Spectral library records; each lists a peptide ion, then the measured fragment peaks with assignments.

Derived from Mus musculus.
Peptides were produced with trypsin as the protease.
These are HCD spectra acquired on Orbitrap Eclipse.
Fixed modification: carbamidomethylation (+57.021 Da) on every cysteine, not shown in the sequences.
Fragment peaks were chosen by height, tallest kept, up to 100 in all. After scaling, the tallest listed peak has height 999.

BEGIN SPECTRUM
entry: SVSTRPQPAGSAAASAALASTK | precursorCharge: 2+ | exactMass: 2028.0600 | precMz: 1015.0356
110.071 (79)
127.100 (62)
127.447 (61)
129.102 (415) <y1-H2O>
130.086 (191) <y1-NH3>
136.075 (100)
145.864 (68)
147.112 (451) <y1>
159.112 (182) <a2>
171.076 (113)
181.661 (90)
185.128 (161) <internal-AL>
210.025 (136)
212.102 (148) <internal-SAA-H2O>
226.119 (284) <internal-PQ>
230.113 (237) <internal-SAA>
230.148 (83) <y2-H2O>
240.134 (105)
242.148 (136)
244.166 (162)
248.160 (560) <y2>
282.144 (129)
313.187 (115)
328.163 (97)
335.192 (906) <y3>
406.230 (712) <y4>
519.313 (380) <y5>
525.774 (131) <b11-H2O²⁺>
526.259 (104) <b11-NH3²⁺>
531.286 (394) <b5>
534.775 (303) <b11²⁺>
556.297 (97)
561.289 (771) <b12-H2O²⁺>
570.295 (433) <b12²⁺>
574.296 (122)
590.350 (210) <y6>
591.806 (113)
596.806 (183) <b13-H2O²⁺>
605.813 (999) <b13²⁺>
632.330 (218) <b14-H2O²⁺>
641.331 (442) <b14²⁺>
661.387 (111) <y7>
666.837 (199)
675.842 (757) <b15-H2O²⁺>
684.848 (337) <b15²⁺>
702.352 (156)
706.352 (117)
711.361 (588) <b16-H2O²⁺>
720.366 (322) <b16²⁺>
728.403 (118) <a7>
746.880 (198) <b17-H2O²⁺>
755.885 (389) <b17²⁺>
756.401 (457) <b7>
791.967 (121)
812.782 (139)
896.581 (108)
906.568 (122)
919.380 (108)
921.989 (122) <y20²⁺>
924.487 (188) <b9>
932.162 (272)
954.775 (116)
979.394 (157)
981.518 (141) <b10>
997.009 (149)
1006.025 (437) <precursor-H2O²⁺>
1006.489 (124)
1027.702 (152)
1057.314 (124)
1068.544 (175) <b11>
1111.575 (207)
1139.576 (245) <b12>
1182.640 (123)
1210.616 (391) <b13>
1237.632 (127)
1244.023 (178)
1253.674 (272)
1273.665 (161) <y15>
1281.654 (304) <b14>
1340.686 (214) <a15>
1368.695 (115) <b15>
1411.741 (302)
1439.731 (238) <b16>
1482.777 (366)
1498.764 (113)
1510.763 (460) <b17>
1595.851 (523) <a18>
1623.839 (279) <b18>
1666.877 (327) <a19>
1694.872 (313) <b19>
1753.926 (183)
END SPECTRUM
Confidence in the match: 0.99

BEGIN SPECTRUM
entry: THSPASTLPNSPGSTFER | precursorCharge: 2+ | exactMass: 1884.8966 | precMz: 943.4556
105.242 (26)
107.976 (24)
110.071 (129) <immonium H>
112.087 (45) <immonium R-NH3>
120.081 (36) <immonium F>
120.855 (32)
129.102 (146)
136.751 (30)
143.118 (62)
147.112 (49)
158.092 (98) <y1-NH3>
166.765 (38)
167.093 (141)
169.097 (73) <internal-PA>
171.113 (87)
175.119 (952) <y1>
178.055 (51)
185.129 (43)
191.316 (35)
192.764 (49)
195.088 (194)
200.106 (48)
210.719 (44)
211.119 (89) <a2>
211.144 (48) <internal-LP>
214.154 (46)
221.104 (47) <b2-H2O>
222.087 (70)
225.098 (97) <internal-HS>
226.120 (47)
228.135 (201)
239.115 (939) <b2>
242.151 (73)
256.131 (93) <internal-SPA>
257.162 (109)
271.177 (83)
274.188 (75)
278.126 (59)
285.157 (73)
299.173 (418)
325.153 (47)
326.147 (408) <b3>
326.183 (184)
328.199 (53)
339.170 (90)
343.209 (117)
345.227 (999)
357.179 (100) <internal-PAST>
370.213 (81)
371.198 (79)
384.260 (116)
403.227 (57)
412.259 (150)
414.220 (55)
426.202 (75)
443.233 (58)
454.188 (52)
460.256 (64)
461.249 (52)
514.262 (65)
529.303 (201)
539.284 (58)
541.303 (147)
553.292 (48)
556.269 (51)
581.316 (52)
598.320 (54)
599.321 (79)
605.249 (49)
627.317 (54)
645.370 (84)
670.366 (125)
740.147 (80)
769.426 (74)
776.374 (82) <y7-NH3>
780.892 (54) <y15²⁺>
791.575 (52)
791.909 (54)
793.390 (186) <y7>
795.390 (74) <b8>
872.662 (49)
880.426 (96) <y8>
901.519 (129)
925.521 (212)
926.518 (285)
934.461 (99) <precursor-H2O²⁺>
976.762 (59)
1091.521 (920) <y10>
1204.608 (159) <y11>
1305.665 (132) <y12>
1392.695 (152) <y13>
1463.720 (84) <y14>
1516.736 (53)
1560.785 (446) <y15>
1629.810 (80) <y16-H2O>
1647.816 (185) <y16>
END SPECTRUM
Confidence in the match: 0.99